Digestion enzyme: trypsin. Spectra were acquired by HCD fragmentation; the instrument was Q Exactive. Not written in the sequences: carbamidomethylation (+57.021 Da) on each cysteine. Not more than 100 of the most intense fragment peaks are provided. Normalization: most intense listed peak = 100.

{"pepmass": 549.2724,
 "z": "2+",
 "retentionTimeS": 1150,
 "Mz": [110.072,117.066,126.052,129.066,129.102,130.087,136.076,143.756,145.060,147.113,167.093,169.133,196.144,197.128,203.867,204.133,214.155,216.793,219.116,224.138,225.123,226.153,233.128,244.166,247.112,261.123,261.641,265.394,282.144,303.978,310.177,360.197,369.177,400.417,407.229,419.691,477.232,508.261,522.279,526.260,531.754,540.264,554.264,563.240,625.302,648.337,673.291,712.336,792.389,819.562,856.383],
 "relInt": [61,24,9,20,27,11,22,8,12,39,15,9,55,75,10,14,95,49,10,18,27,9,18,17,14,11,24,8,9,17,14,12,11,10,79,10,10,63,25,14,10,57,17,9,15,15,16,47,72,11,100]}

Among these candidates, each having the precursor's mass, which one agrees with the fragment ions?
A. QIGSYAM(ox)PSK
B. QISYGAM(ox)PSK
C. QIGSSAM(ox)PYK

QIGSSAM(ox)PYK, option C.

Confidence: secure
Peak annotations: y1 at 147.113, y2 at 310.177, y3 at 407.229, y4 at 554.264, y5 at 625.302, y6 at 712.336, y8 at 856.383, y1-H2O at 129.102, y1-NH3 at 130.087, y6-CH4SO at 648.337, y8-CH4SO at 792.389, y8-H2O++ at 419.691, b2-H2O at 224.138, b2-NH3 at 225.123, b3-NH3 at 282.144, b4-NH3 at 369.177, b6-H2O at 526.260, b7-H2O at 673.291, a2 at 214.155, parent-H2O++ at 540.264, int(GS-CO) at 117.066, int(GS) at 145.060, int(PY-CO) at 233.128, int(PY) at 261.123, imm Y at 136.076